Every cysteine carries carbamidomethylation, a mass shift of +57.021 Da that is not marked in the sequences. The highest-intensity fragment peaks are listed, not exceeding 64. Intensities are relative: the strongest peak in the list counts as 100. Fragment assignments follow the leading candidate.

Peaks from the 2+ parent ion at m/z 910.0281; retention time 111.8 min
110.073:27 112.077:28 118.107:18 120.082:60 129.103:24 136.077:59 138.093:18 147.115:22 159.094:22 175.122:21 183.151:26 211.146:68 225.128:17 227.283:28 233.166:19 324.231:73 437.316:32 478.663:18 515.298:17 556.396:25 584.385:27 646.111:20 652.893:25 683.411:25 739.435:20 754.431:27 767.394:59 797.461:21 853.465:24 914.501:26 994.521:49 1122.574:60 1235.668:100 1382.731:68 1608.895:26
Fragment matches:
175.122 → y1 +R
767.394 → y7
994.521 → y9 +NI
1122.574 → y10 +Q
1235.668 → y11 +L
1382.731 → y12 +F
1608.895 → y14 +LL
211.146 → b2 +IP
324.231 → b3 +L
437.316 → b4 +L
584.385 → b5 +F
183.151 → a2
120.082 → Imm-F
Hits:
* IPLLFLQNITGFMVGR: 99%
Formula: C86H139N21O20S
Theoretical neutral mass: 1818.0226 Da
Error: +10.5 ppm
Matched intensity: 56%
Bonds covered: 8 of 15
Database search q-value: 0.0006
Taxon: Homo sapiens
Neutral mass: 1818.042 Da
Residues whose order the peaks leave open: I1-P2, N8-I9, T10-G15

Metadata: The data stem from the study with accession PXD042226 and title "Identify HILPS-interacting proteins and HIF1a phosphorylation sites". The specimen is from Homo sapiens. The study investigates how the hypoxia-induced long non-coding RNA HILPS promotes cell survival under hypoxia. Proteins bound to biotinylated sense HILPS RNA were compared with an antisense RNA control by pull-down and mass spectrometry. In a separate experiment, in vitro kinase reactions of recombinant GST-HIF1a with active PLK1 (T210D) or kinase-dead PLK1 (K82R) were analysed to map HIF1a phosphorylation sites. Recorded for this sample: material: RNA pull-down eluate; treatment: bait: biotinylated antisense HILPS RNA (control). For digestion, trypsin was used. Acquisition: HCD on Q Exactive.